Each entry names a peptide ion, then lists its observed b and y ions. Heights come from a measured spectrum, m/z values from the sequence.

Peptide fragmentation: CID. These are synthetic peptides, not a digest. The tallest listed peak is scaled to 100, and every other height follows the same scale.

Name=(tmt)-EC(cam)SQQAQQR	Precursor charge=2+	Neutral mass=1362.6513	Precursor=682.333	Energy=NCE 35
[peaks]
m=303.178 h=12.0 "y2"
m=359.213 h=52.0 "b1"
m=379.699 h=4.0 "y6++"
m=423.215 h=3.0 "y7++"
m=431.236 h=37.0 "y3"
m=502.273 h=22.0 "y4"
m=503.230 h=5.0 "y8++"
m=519.243 h=29.0 "b2"
m=606.275 h=25.0 "b3"
m=630.332 h=24.0 "y5"
m=734.334 h=52.0 "b4"
m=758.390 h=27.0 "y6"
m=845.422 h=44.0 "y7"
m=862.393 h=97.0 "b5"
m=933.430 h=72.0 "b6"
m=1005.453 h=100.0 "y8"
m=1061.488 h=83.0 "b7"
m=1189.547 h=50.0 "b8"

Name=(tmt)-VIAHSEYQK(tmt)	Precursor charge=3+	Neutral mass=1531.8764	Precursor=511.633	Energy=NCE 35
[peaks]
m=252.671 h=2.0 "y2++"
m=325.713 h=56.0 "b4++"
m=329.239 h=14.0 "b1"
m=334.202 h=25.0 "y3++"
m=369.229 h=48.0 "b5++"
m=376.276 h=72.0 "y1"
m=398.724 h=1.0 "y4++"
m=433.750 h=87.0 "b6++"
m=442.323 h=55.0 "b2"
m=504.334 h=51.0 "y2"
m=513.360 h=15.0 "b3"
m=515.282 h=10.0 "b7++"
m=546.288 h=2.0 "y7++"
m=579.311 h=41.0 "b8++"
m=602.830 h=2.0 "y8++"
m=650.419 h=53.0 "b4"
m=667.398 h=100.0 "y3"
m=737.451 h=4.0 "b5"
m=796.440 h=26.0 "y4"
m=866.493 h=7.0 "b6"
m=883.472 h=25.0 "y5"
m=1029.557 h=1.0 "b7"

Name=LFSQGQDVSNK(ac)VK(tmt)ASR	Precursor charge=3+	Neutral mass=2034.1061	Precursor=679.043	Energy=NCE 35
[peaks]
m=261.160 h=8.0 "b2"
m=262.151 h=4.0 "y2"
m=333.188 h=3.0 "y3"
m=345.727 h=7.0 "y4++"
m=348.192 h=4.0 "b3"
m=395.261 h=7.0 "y5++"
m=476.250 h=3.0 "b4"
m=480.314 h=3.0 "y6++"
m=533.272 h=2.0 "b5"
m=537.335 h=9.0 "y7++"
m=580.851 h=32.0 "y8++"
m=623.807 h=1.0 "b11++"
m=630.385 h=25.0 "y9++"
m=661.330 h=9.0 "b6"
m=687.899 h=19.0 "y10++"
m=751.928 h=20.0 "y11++"
m=776.357 h=4.0 "b7"
m=780.439 h=67.0 "y12++"
m=844.468 h=15.0 "y13++"
m=851.970 h=8.0 "b13++"
m=875.426 h=4.0 "b8"
m=887.984 h=100.0 "y14++"
m=931.004 h=4.0 "b15++"
m=961.518 h=7.0 "y15++"
m=962.458 h=2.0 "b9"

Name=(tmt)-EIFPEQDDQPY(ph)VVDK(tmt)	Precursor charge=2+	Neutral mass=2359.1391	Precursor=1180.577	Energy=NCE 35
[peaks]
m=359.213 h=12.0 "b1"
m=376.276 h=40.0 "y1"
m=472.297 h=29.0 "b2"
m=491.303 h=9.0 "y2"
m=590.371 h=10.0 "y3"
m=619.365 h=71.0 "b3"
m=636.807 h=1.0 "y8++"
m=689.440 h=7.0 "y4"
m=694.321 h=1.0 "y9++"
m=716.418 h=4.0 "b4"
m=758.350 h=2.0 "y10++"
m=845.461 h=23.0 "b5"
m=871.398 h=8.0 "y12++"
m=932.469 h=6.0 "y5"
m=944.932 h=8.0 "y13++"
m=973.519 h=18.0 "b6"
m=1001.474 h=6.0 "y14++"
m=1029.522 h=66.0 "y6"
m=1088.546 h=64.0 "b7"
m=1157.581 h=16.0 "y7"
m=1203.573 h=100.0 "b8"
m=1272.607 h=39.0 "y8"
m=1331.632 h=49.0 "b9"
m=1387.634 h=13.0 "y9"
m=1515.693 h=2.0 "y10"
m=1644.736 h=11.0 "y11"
m=1671.714 h=5.0 "b11"
m=1741.788 h=42.0 "y12"
m=1770.782 h=4.0 "b12"
m=1869.851 h=8.0 "b13"
m=1888.857 h=15.0 "y13"
m=1984.878 h=29.0 "b14"

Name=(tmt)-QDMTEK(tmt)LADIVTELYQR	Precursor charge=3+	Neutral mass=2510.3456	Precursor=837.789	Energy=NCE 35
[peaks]
m=358.229 h=3.0 "b1"
m=466.241 h=2.0 "y3"
m=473.256 h=17.0 "b2"
m=579.325 h=12.0 "y4"
m=596.326 h=11.0 "b6++"
m=604.296 h=4.0 "b3"
m=652.868 h=15.0 "b7++"
m=660.862 h=3.0 "y11++"
m=688.386 h=15.0 "b8++"
m=705.344 h=4.0 "b4"
m=708.367 h=3.0 "y5"
m=745.900 h=100.0 "b9++"
m=802.442 h=20.0 "b10++"
m=809.415 h=18.0 "y6"
m=851.976 h=6.0 "b11++"
m=902.500 h=4.0 "b12++"
m=904.012 h=3.0 "y13++"
m=908.484 h=8.0 "y7"
m=954.536 h=5.0 "y14++"
m=967.021 h=20.0 "b13++"
m=1020.056 h=29.0 "y15++"
m=1021.568 h=45.0 "y8"
m=1023.563 h=15.0 "b14++"
m=1077.569 h=4.0 "y16++"
m=1105.095 h=3.0 "b15++"
m=1136.595 h=9.0 "y9"
m=1169.124 h=6.0 "b16++"
m=1191.644 h=2.0 "b6"
m=1207.632 h=7.0 "y10"
m=1320.716 h=2.0 "y11"

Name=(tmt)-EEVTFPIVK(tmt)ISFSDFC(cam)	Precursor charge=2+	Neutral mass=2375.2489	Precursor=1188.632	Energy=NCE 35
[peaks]
m=359.213 h=3.0 "b1"
m=488.255 h=16.0 "b2"
m=587.324 h=12.0 "b3"
m=688.371 h=20.0 "b4"
m=751.455 h=26.0 "b9++"
m=807.997 h=22.0 "b10++"
m=835.440 h=27.0 "b5"
m=851.513 h=12.0 "b11++"
m=925.047 h=13.0 "b12++"
m=932.493 h=3.0 "b6"
m=945.008 h=1.0 "y14++"
m=968.563 h=9.0 "b13++"
m=1026.077 h=100.0 "b14++"
m=1045.577 h=9.0 "b7"
m=1099.611 h=37.0 "b15++"
m=1144.645 h=13.0 "b8"
m=1232.618 h=12.0 "y8"
m=1331.687 h=8.0 "y9"
m=1444.771 h=2.0 "y10"
m=1501.903 h=3.0 "b9"
m=1541.823 h=33.0 "y11"
m=1614.987 h=3.0 "b10"
m=1688.892 h=7.0 "y12"
m=1789.940 h=7.0 "y13"
m=1889.008 h=3.0 "y14"

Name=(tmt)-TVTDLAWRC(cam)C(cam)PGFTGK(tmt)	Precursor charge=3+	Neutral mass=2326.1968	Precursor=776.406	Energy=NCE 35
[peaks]
m=331.218 h=5.0 "b1"
m=376.276 h=6.0 "y1"
m=418.247 h=2.0 "y6++"
m=430.286 h=4.0 "b2"
m=433.297 h=6.0 "y2"
m=531.334 h=3.0 "b3"
m=534.345 h=10.0 "y3"
m=586.835 h=5.0 "b8++"
m=646.361 h=45.0 "b4"
m=656.329 h=4.0 "y9++"
m=666.850 h=2.0 "b9++"
m=681.413 h=4.0 "y4"
m=738.435 h=5.0 "y5"
m=746.866 h=8.0 "b10++"
m=749.368 h=8.0 "y10++"
m=759.445 h=6.0 "b5"
m=784.887 h=3.0 "y11++"
m=823.903 h=3.0 "b12++"
m=830.482 h=15.0 "b6"
m=835.488 h=23.0 "y6"
m=841.429 h=100.0 "y12++"
m=897.437 h=4.0 "b13++"
m=898.942 h=5.0 "y13++"
m=947.961 h=3.0 "b14++"
m=949.466 h=15.0 "y14++"
m=976.471 h=3.0 "b15++"
m=995.518 h=4.0 "y7"
m=999.000 h=18.0 "y15++"
m=1016.561 h=4.0 "b7"
m=1155.549 h=6.0 "y8"

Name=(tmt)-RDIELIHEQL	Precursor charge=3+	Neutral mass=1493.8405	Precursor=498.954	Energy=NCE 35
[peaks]
m=251.153 h=5.7 "b2++"
m=260.160 h=2.9 "y2"
m=372.216 h=8.6 "b4++"
m=428.758 h=5.7 "b5++"
m=485.300 h=25.7 "b6++"
m=553.830 h=97.1 "b7++"
m=555.295 h=20.0 "y9++"
m=618.351 h=100.0 "b8++"
m=682.380 h=14.3 "b9++"
m=969.593 h=8.6 "b6"

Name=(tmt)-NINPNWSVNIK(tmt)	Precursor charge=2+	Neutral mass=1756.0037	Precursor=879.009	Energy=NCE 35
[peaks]
m=344.213 h=39.0 "b1"
m=376.276 h=35.0 "y1"
m=457.297 h=34.0 "b2"
m=489.360 h=13.0 "y2"
m=571.340 h=85.0 "b3"
m=603.403 h=36.0 "y3"
m=668.393 h=7.0 "b4"
m=702.471 h=16.0 "y4"
m=782.436 h=17.0 "b5"
m=789.503 h=40.0 "y5"
m=968.515 h=20.0 "b6"
m=975.582 h=20.0 "y6"
m=1055.547 h=14.0 "b7"
m=1089.625 h=8.0 "y7"
m=1154.616 h=15.0 "b8"
m=1186.678 h=100.0 "y8"
m=1268.658 h=16.0 "b9"
m=1300.721 h=43.0 "y9"
m=1381.743 h=21.0 "b10"
m=1413.805 h=13.0 "y10"

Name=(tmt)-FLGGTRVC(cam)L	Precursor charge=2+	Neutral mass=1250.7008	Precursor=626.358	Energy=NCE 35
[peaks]
m=292.133 h=11.0 "y2"
m=377.239 h=64.0 "b1"
m=391.201 h=4.0 "y3"
m=431.261 h=51.0 "b6++"
m=480.795 h=13.0 "b7++"
m=490.323 h=45.0 "b2"
m=547.302 h=38.0 "y4"
m=560.810 h=40.0 "b8++"
m=604.366 h=39.0 "b4"
m=648.350 h=3.0 "y5"
m=705.371 h=23.0 "y6"
m=762.393 h=87.0 "y7"
m=861.514 h=5.0 "b6"
m=875.477 h=100.0 "y8"
m=960.583 h=5.0 "b7"

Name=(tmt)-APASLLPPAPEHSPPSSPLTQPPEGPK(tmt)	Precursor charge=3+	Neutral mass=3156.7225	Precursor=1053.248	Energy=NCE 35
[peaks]
m=301.207 h=1.0 "b1"
m=376.276 h=8.0 "y1"
m=427.253 h=4.0 "y6++"
m=469.297 h=2.0 "b3"
m=473.328 h=7.0 "y2"
m=530.350 h=17.0 "y3"
m=556.329 h=6.0 "b4"
m=598.348 h=3.0 "y9++"
m=646.874 h=4.0 "y10++"
m=659.393 h=5.0 "y4"
m=669.413 h=23.0 "b5"
m=690.390 h=4.0 "y11++"
m=705.901 h=8.0 "b12++"
m=733.906 h=2.0 "y12++"
m=749.417 h=36.0 "b13++"
m=756.445 h=11.0 "y5"
m=782.497 h=90.0 "b6"
m=797.943 h=6.0 "b14++"
m=830.959 h=46.0 "y14++"
m=846.470 h=3.0 "b15++"
m=853.498 h=100.0 "y6"
m=874.475 h=8.0 "y15++"
m=879.550 h=4.0 "b7"
m=889.986 h=3.0 "b16++"
m=933.502 h=15.0 "b17++"
m=943.004 h=12.0 "y16++"
m=981.557 h=4.0 "y7"
m=982.028 h=6.0 "b18++"
m=1007.526 h=3.0 "y17++"
m=1038.570 h=6.0 "b19++"
m=1056.052 h=1.0 "y18++"
m=1082.604 h=6.0 "y8"
m=1089.094 h=5.0 "b20++"
m=1091.571 h=2.0 "y19++"
m=1140.097 h=2.0 "y20++"
m=1144.693 h=21.0 "b10"
m=1153.123 h=63.0 "b21++"
m=1188.624 h=72.0 "y21++"
m=1195.688 h=1.0 "y9"
m=1201.650 h=2.0 "b22++"
m=1245.166 h=9.0 "y22++"
m=1250.176 h=1.0 "b23++"
m=1273.735 h=7.0 "b11"
m=1292.741 h=19.0 "y10"
m=1301.708 h=1.0 "y23++"
m=1314.697 h=14.0 "b24++"
m=1343.208 h=5.0 "b25++"
m=1345.224 h=3.0 "y24++"
m=1379.773 h=4.0 "y11"
m=1380.742 h=4.0 "y25++"
m=1410.794 h=10.0 "b12"
m=1429.269 h=43.0 "y26++"
m=1466.805 h=2.0 "y12"
m=1497.826 h=33.0 "b13"
m=1563.858 h=6.0 "y13"
m=1660.911 h=22.0 "y14"
m=1747.943 h=2.0 "y15"
m=1865.996 h=1.0 "b17"

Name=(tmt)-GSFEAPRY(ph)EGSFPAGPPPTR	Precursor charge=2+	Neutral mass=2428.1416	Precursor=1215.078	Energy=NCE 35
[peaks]
m=374.224 h=5.0 "b2"
m=470.272 h=6.0 "y4"
m=521.292 h=16.0 "b3"
m=567.325 h=35.0 "y5"
m=606.804 h=7.0 "y12++"
m=624.346 h=37.0 "y6"
m=650.335 h=61.0 "b4"
m=695.383 h=3.0 "y7"
m=702.313 h=4.0 "b10++"
m=721.372 h=36.0 "b5"
m=728.319 h=2.0 "y13++"
m=792.436 h=100.0 "y8"
m=806.369 h=9.0 "y14++"
m=818.425 h=7.0 "b6"
m=819.364 h=2.0 "b12++"
m=854.896 h=7.0 "y15++"
m=867.890 h=1.0 "b13++"
m=903.409 h=9.0 "b14++"
m=931.919 h=11.0 "b15++"
m=939.505 h=30.0 "y9"
m=954.936 h=7.0 "y17++"
m=974.526 h=14.0 "b7"
m=980.446 h=9.0 "b16++"
m=1026.537 h=17.0 "y10"
m=1028.470 h=14.0 "y18++"
m=1071.986 h=19.0 "y19++"
m=1077.498 h=3.0 "b18++"
m=1083.558 h=67.0 "y11"
m=1128.022 h=30.0 "b19++"
m=1217.555 h=2.0 "b8"
m=1346.598 h=37.0 "b9"
m=1403.619 h=9.0 "b10"
m=1455.630 h=5.0 "y13"
m=1490.651 h=6.0 "b11"
m=1611.732 h=16.0 "y14"
m=1637.720 h=24.0 "b12"
m=1708.784 h=27.0 "y15"
m=1779.821 h=35.0 "y16"
m=1805.810 h=14.0 "b14"
m=1862.831 h=23.0 "b15"
m=1908.864 h=1.0 "y17"
m=1959.884 h=3.0 "b16"

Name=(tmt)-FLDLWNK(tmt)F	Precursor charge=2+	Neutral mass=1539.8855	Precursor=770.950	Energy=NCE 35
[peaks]
m=377.239 h=17.0 "b1"
m=490.323 h=12.0 "b2"
m=523.344 h=9.0 "y2"
m=605.350 h=100.0 "b3"
m=637.387 h=19.0 "y3"
m=688.411 h=45.0 "b7++"
m=718.434 h=17.0 "b4"
m=823.466 h=22.0 "y4"
m=904.513 h=9.0 "b5"
m=936.550 h=73.0 "y5"
m=1018.556 h=7.0 "b6"
m=1051.577 h=18.0 "y6"
m=1164.661 h=15.0 "y7"

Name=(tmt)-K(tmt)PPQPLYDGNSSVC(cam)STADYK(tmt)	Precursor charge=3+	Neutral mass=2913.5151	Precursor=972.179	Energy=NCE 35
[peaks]
m=294.218 h=2.0 "b1++"
m=376.276 h=10.0 "y1"
m=455.300 h=24.0 "b4++"
m=503.826 h=3.0 "b5++"
m=537.260 h=2.0 "y7++"
m=539.339 h=50.0 "y2"
m=560.368 h=28.0 "b6++"
m=586.795 h=11.0 "y8++"
m=587.428 h=68.0 "b1"
m=641.900 h=22.0 "b7++"
m=654.366 h=18.0 "y3"
m=684.481 h=1.0 "b2"
m=699.413 h=100.0 "b8++"
m=725.403 h=21.0 "y4"
m=727.924 h=6.0 "b9++"
m=730.848 h=1.0 "y11++"
m=759.359 h=1.0 "y12++"
m=784.945 h=24.0 "b10++"
m=826.451 h=17.0 "y5"
m=828.461 h=14.0 "b11++"
m=871.978 h=26.0 "b12++"
m=898.404 h=6.0 "y14++"
m=909.592 h=28.0 "b4"
m=913.483 h=36.0 "y6"
m=921.512 h=23.0 "b13++"
m=954.946 h=7.0 "y15++"
m=1001.527 h=13.0 "b14++"
m=1003.472 h=10.0 "y16++"
m=1045.043 h=13.0 "b15++"
m=1073.513 h=56.0 "y7"
m=1095.567 h=15.0 "b16++"
m=1116.028 h=1.0 "y18++"
m=1119.729 h=8.0 "b6"
m=1131.085 h=13.0 "b17++"
m=1164.554 h=47.0 "y19++"
m=1172.582 h=18.0 "y8"
m=1188.599 h=33.0 "b18++"
m=1259.614 h=20.0 "y9"
m=1270.131 h=8.0 "b19++"
m=1282.792 h=7.0 "b7"
m=1346.646 h=13.0 "y10"
m=1397.819 h=9.0 "b8"
m=1454.841 h=3.0 "b9"
m=1460.689 h=3.0 "y11"
m=1517.710 h=33.0 "y12"
m=1568.884 h=3.0 "b10"
m=1632.737 h=10.0 "y13"
m=1655.916 h=1.0 "b11"
m=1795.801 h=5.0 "y14"
m=1842.016 h=1.0 "b13"